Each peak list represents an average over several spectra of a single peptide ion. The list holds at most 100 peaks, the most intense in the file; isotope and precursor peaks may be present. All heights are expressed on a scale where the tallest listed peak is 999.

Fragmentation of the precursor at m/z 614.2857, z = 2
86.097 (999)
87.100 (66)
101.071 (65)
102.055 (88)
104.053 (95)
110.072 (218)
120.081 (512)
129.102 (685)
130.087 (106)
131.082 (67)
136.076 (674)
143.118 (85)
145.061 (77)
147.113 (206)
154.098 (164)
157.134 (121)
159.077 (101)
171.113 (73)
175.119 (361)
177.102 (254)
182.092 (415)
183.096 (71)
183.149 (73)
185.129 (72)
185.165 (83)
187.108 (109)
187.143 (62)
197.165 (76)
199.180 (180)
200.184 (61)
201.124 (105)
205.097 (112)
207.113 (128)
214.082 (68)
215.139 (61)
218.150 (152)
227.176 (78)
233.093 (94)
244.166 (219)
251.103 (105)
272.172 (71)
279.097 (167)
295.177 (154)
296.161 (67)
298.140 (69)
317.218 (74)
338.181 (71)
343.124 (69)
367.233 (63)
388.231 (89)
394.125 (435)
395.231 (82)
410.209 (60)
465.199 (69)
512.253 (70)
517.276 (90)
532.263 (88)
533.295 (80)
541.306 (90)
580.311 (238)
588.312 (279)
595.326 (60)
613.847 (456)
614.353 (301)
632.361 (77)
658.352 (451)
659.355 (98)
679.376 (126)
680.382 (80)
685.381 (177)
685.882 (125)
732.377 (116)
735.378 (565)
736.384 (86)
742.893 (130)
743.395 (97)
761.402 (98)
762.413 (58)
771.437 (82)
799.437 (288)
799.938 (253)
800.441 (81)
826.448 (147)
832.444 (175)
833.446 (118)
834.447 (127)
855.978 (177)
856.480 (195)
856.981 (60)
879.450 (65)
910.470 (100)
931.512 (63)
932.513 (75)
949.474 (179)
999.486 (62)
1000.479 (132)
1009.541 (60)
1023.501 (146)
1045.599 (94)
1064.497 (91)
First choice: DGN[Deamidated]NFVYIER [70%]; else DGNN[Deamidated]FVYIER [25%]
Annotation, assuming the first:
86.097  immonium L/I
136.076  immonium Y
120.081  immonium F
175.119  y1
580.311  y4
826.448  y6
679.376  y5
102.055  immonium E
680.382  y5 M+1
145.061  a2
87.100  immonium L/I M+1
410.209  FVY internal
Looks chimeric with: YDDVFAEVNR [z=2] - b2 279.097, y3 388.231, b3 394.125, y4 517.276, y5 588.312, y6 735.378, y7 834.447, y8 949.474, y9 1064.497

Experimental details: Organism: Escherichia coli. Note that fragmentation was by HCD.